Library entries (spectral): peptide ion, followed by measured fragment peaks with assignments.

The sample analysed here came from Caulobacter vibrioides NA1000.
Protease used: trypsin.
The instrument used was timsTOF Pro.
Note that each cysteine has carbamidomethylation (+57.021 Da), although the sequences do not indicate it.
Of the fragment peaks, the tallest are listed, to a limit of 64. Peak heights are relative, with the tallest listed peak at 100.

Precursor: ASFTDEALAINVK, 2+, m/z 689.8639
    mz: 246.182, int: 6 y2
    mz: 249.122, int: 8 FT internal
    mz: 288.132, int: 27 b3-H2O
    mz: 299.170, int: 5 AIN internal
    mz: 306.145, int: 7 b3
    mz: 316.113, int: 6 DEA internal
    mz: 336.157, int: 9 SFT internal
    mz: 346.125, int: 8 TDE internal
    mz: 346.139, int: 6 FTD-H2O internal
    mz: 360.223, int: 51 y3
    mz: 364.150, int: 14 FTD internal
    mz: 379.198, int: 4 a4
    mz: 389.181, int: 7 b4-H2O
    mz: 398.240, int: 5 AINV internal
    mz: 407.192, int: 20 b4
    mz: 417.159, int: 12 TDEA internal
    mz: 433.171, int: 5
    mz: 451.183, int: 5 SFTD internal
    mz: 473.307, int: 41 y4
    mz: 486.185, int: 6
    mz: 493.191, int: 6 FTDE internal
    mz: 500.237, int: 11
    mz: 504.204, int: 13 b5-H2O
    mz: 511.324, int: 4
    mz: 522.217, int: 10 b5
    mz: 537.296, int: 5 y10++
    mz: 544.344, int: 100 y5
    mz: 546.220, int: 6
    mz: 564.231, int: 9
    mz: 601.281, int: 9
    mz: 605.241, int: 9
    mz: 613.319, int: 5
    mz: 615.240, int: 7
    mz: 623.264, int: 7 a6
    mz: 633.251, int: 28 b6-H2O
    mz: 645.336, int: 10 y12-H2O++
    mz: 650.331, int: 4
    mz: 651.257, int: 17 b6
    mz: 657.428, int: 86 y6
    mz: 676.295, int: 8
    mz: 680.858, int: 22 precursor-H2O++
    mz: 704.287, int: 13 b7-H2O
    mz: 714.370, int: 5
    mz: 722.297, int: 18 b7
    mz: 728.465, int: 88 y7
    mz: 745.328, int: 6
    mz: 764.347, int: 6
    mz: 817.361, int: 10
    mz: 835.380, int: 10 b8
    mz: 839.496, int: 8 y8-H2O
    mz: 857.507, int: 55 y8
    mz: 888.411, int: 8 b9-H2O
    mz: 906.418, int: 13 b9
    mz: 954.519, int: 6 y9-H2O
    mz: 972.534, int: 97 y9
    mz: 1055.569, int: 14 y10-H2O
    mz: 1073.528, int: 10
    mz: 1073.583, int: 80 y10
    mz: 1202.646, int: 23 y11-H2O
    mz: 1220.643, int: 6
    mz: 1220.650, int: 28 y11
    mz: 1289.670, int: 19 y12-H2O
    mz: 1360.709, int: 38
    mz: 1378.724, int: 11 precursor
Conf.: near certain, 99%

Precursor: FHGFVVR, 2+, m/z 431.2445
    mz: 209.138, int: 11
    mz: 219.145, int: 4
    mz: 228.098, int: 4
    mz: 237.133, int: 16
    mz: 238.139, int: 7
    mz: 239.155, int: 4
    mz: 245.056, int: 4
    mz: 261.662, int: 4
    mz: 262.667, int: 18
    mz: 268.105, int: 7
    mz: 274.180, int: 4
    mz: 274.190, int: 8 y2
    mz: 286.136, int: 4
    mz: 293.177, int: 3
    mz: 302.181, int: 6
    mz: 303.165, int: 4
    mz: 304.139, int: 5
    mz: 304.166, int: 5 GFV internal
    mz: 312.200, int: 7
    mz: 322.151, int: 6
    mz: 336.208, int: 6
    mz: 342.155, int: 6 b3
    mz: 348.190, int: 4
    mz: 354.709, int: 7
    mz: 362.697, int: 4
    mz: 366.191, int: 4
    mz: 370.243, int: 4
    mz: 373.257, int: 5 y3
    mz: 381.725, int: 6
    mz: 387.270, int: 44
    mz: 399.560, int: 4
    mz: 404.204, int: 4
    mz: 405.236, int: 5
    mz: 407.226, int: 5
    mz: 413.721, int: 14
    mz: 450.245, int: 6
    mz: 465.277, int: 5
    mz: 467.238, int: 6
    mz: 478.767, int: 10
    mz: 520.324, int: 19 y4
    mz: 522.332, int: 5
    mz: 524.326, int: 43
    mz: 528.302, int: 10
    mz: 536.259, int: 5
    mz: 554.276, int: 5
    mz: 557.302, int: 7
    mz: 559.337, int: 4
    mz: 561.293, int: 5
    mz: 566.313, int: 7
    mz: 572.283, int: 18
    mz: 577.345, int: 100 y5
    mz: 578.291, int: 10
    mz: 579.364, int: 4
    mz: 621.347, int: 4
    mz: 621.382, int: 95
    mz: 651.354, int: 4
    mz: 653.331, int: 14
    mz: 653.354, int: 4
    mz: 692.367, int: 13
    mz: 708.413, int: 27
    mz: 710.410, int: 5
    mz: 714.387, int: 5
    mz: 714.408, int: 32 y6
    mz: 809.462, int: 61
Conf.: very likely, 90%

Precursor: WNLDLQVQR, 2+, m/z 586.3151
    mz: 215.101, int: 10
    mz: 246.156, int: 12
    mz: 284.100, int: 10 b2-NH3
    mz: 301.130, int: 20 b2
    mz: 303.178, int: 22 y2
    mz: 304.178, int: 10
    mz: 311.196, int: 9
    mz: 341.215, int: 9
    mz: 352.162, int: 11
    mz: 352.180, int: 9
    mz: 372.161, int: 9
    mz: 375.203, int: 10
    mz: 380.155, int: 11
    mz: 397.183, int: 9 b3-NH3
    mz: 402.246, int: 13 y3
    mz: 403.243, int: 12
    mz: 425.179, int: 8
    mz: 426.195, int: 8
    mz: 432.017, int: 10
    mz: 468.195, int: 9
    mz: 472.288, int: 13
    mz: 474.296, int: 9
    mz: 480.759, int: 19
    mz: 485.218, int: 8
    mz: 488.261, int: 14
    mz: 495.183, int: 17
    mz: 512.210, int: 46 b4-NH3
    mz: 514.299, int: 9
    mz: 526.701, int: 9
    mz: 530.303, int: 46 y4
    mz: 555.794, int: 9
    mz: 558.212, int: 8
    mz: 559.320, int: 19
    mz: 561.265, int: 8
    mz: 568.808, int: 8
    mz: 577.805, int: 32 precursor-NH3++
    mz: 582.321, int: 9
    mz: 600.344, int: 8
    mz: 603.301, int: 18
    mz: 608.282, int: 9
    mz: 643.393, int: 40 y5
    mz: 663.288, int: 17
    mz: 663.316, int: 18
    mz: 671.315, int: 8
    mz: 672.404, int: 28
    mz: 724.324, int: 8
    mz: 732.397, int: 9
    mz: 751.369, int: 16
    mz: 758.416, int: 55 y6
    mz: 762.365, int: 8
    mz: 770.946, int: 10
    mz: 784.443, int: 18
    mz: 826.406, int: 12
    mz: 826.438, int: 8
    mz: 871.497, int: 100 y7
    mz: 889.436, int: 9
    mz: 968.517, int: 8 y8-NH3
    mz: 971.541, int: 38
    mz: 985.548, int: 47 y8
    mz: 988.555, int: 17
    mz: 997.521, int: 18 b8
    mz: 1006.482, int: 10
    mz: 1040.543, int: 18
    mz: 1171.649, int: 31
Conf.: near certain, 99%

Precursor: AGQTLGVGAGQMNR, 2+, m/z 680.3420
    mz: 257.124, int: 4 b3
    mz: 269.122, int: 4 GQT-H2O internal
    mz: 287.133, int: 3 GQT internal
    mz: 314.144, int: 9 GAGQ internal
    mz: 325.185, int: 5
    mz: 340.160, int: 7 b4-H2O
    mz: 343.231, int: 2
    mz: 358.171, int: 6 b4
    mz: 360.222, int: 2
    mz: 382.205, int: 3
    mz: 383.195, int: 3
    mz: 400.219, int: 3 GQTL internal
    mz: 408.233, int: 3
    mz: 412.222, int: 2
    mz: 420.202, int: 7 y3
    mz: 425.253, int: 5
    mz: 426.232, int: 5
    mz: 436.221, int: 4
    mz: 443.258, int: 7 a5
    mz: 453.247, int: 12 b5-H2O
    mz: 454.234, int: 2 b5-NH3
    mz: 471.255, int: 8 b5
    mz: 484.262, int: 2
    mz: 493.238, int: 6
    mz: 500.283, int: 5 a6
    mz: 510.266, int: 8 b6-H2O
    mz: 511.244, int: 4 b6-NH3
    mz: 525.294, int: 2
    mz: 528.281, int: 9 b6
    mz: 548.264, int: 3 y4
    mz: 552.285, int: 3 y11++
    mz: 557.314, int: 2
    mz: 567.290, int: 2
    mz: 582.335, int: 4
    mz: 599.350, int: 7 a7
    mz: 605.283, int: 24 y5
    mz: 607.309, int: 4 y12-H2O++
    mz: 609.334, int: 11 b7-H2O
    mz: 610.318, int: 13 b7-NH3
    mz: 616.308, int: 5 y12++
    mz: 616.324, int: 3
    mz: 627.348, int: 12 b7
    mz: 638.359, int: 3
    mz: 666.360, int: 3 b8-H2O
    mz: 667.348, int: 4 b8-NH3
    mz: 671.341, int: 6 precursor-H2O++
    mz: 676.318, int: 17 y6
    mz: 684.360, int: 5 b8
    mz: 717.326, int: 3
    mz: 733.338, int: 100 y7
    mz: 737.380, int: 2
    mz: 737.406, int: 2 b9-H2O
    mz: 755.407, int: 4 b9
    mz: 832.408, int: 25 y8
    mz: 871.401, int: 4
    mz: 889.431, int: 89 y9
    mz: 891.409, int: 4
    mz: 1002.516, int: 9 y10
    mz: 1003.511, int: 15
    mz: 1103.565, int: 22 y11
    mz: 1196.593, int: 2
    mz: 1296.645, int: 4
    mz: 1342.664, int: 12
    mz: 1359.682, int: 30 precursor
Conf.: near certain, 99%